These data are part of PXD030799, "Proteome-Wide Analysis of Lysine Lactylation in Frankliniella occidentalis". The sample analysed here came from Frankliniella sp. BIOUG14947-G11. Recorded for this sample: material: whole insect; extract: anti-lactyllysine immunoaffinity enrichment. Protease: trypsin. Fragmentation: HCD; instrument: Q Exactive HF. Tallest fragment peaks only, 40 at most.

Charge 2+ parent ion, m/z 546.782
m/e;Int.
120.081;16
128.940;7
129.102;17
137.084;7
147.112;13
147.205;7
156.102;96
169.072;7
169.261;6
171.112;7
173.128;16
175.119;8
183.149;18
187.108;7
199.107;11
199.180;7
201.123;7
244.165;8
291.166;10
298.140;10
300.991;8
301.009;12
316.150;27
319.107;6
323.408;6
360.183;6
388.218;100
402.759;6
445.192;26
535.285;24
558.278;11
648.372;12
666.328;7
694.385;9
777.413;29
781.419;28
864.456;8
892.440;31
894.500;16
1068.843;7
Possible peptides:
- K[Lactyl]DELFPGSK - strong, 90%
Modified residues: lactylation on K1
Monoisotopic mass: 1091.5499 Da
Backbone bonds with an ion: 7 of 8
Measured neutral mass: 1091.549 Da
Fragment annotation: imm F = 120.081, y1-H2O+ = 129.102, y1+ = 147.112, a1+ = 173.128, y3+ = 291.166, b2-H2O+ = 298.140, b2+ = 316.150, y4+ = 388.218, b3+ = 445.192, y5+ = 535.285, b4+ = 558.278, y6+ = 648.372, y7+ = 777.413, y8+ = 892.440